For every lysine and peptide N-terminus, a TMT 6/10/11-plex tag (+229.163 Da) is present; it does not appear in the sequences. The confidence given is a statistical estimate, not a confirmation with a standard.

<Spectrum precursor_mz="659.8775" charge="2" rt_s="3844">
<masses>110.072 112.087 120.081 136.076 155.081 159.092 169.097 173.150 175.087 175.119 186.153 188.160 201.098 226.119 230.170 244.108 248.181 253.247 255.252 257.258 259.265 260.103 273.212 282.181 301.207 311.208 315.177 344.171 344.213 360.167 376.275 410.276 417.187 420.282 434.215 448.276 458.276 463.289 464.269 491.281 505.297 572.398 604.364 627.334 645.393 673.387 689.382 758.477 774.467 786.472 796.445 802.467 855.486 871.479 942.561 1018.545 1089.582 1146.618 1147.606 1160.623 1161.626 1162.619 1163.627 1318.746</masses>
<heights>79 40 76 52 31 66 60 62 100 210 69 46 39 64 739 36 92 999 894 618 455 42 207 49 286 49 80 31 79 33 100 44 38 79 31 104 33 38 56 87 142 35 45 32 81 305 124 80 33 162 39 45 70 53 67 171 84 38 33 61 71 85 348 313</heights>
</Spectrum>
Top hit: AFGPALVGW(ox)R
Conf.: high, 90%
PTMs: oxidation on W9 | Formula: C60[13C]4H96N15[15N]O14 | Precursor error: +0.6 ppm | Explained intensity: 39% | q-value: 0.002 | Organism: Pisum sativum
Peak annotations:
R-NH3 immonium: 112.09
F immonium: 120.08
W immonium: 159.09
y1: 175.12
internal-GPA: 226.12
tag ion: 230.17
a1: 273.21
internal-PAL: 282.18
b1: 301.21
y5-NH3²⁺: 315.18
y2-NH3: 360.17
y3-NH3: 417.19
a2: 420.28
y3: 434.22
b2: 448.28
b3: 505.30
a5: 645.39
b5: 673.39
a6: 758.48
b6: 786.47
y8: 871.48
b8: 942.56
y9: 1018.55
precursor: 1318.75

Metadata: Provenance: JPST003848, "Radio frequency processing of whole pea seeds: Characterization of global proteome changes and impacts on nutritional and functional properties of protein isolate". Sample source (organism): Lathyrus oleraceus subsp. oleraceus. Recorded for this sample: material: seed protein isolate. Enzyme used for proteolysis: trypsin. Tandem mass spectra were obtained on Q Exactive.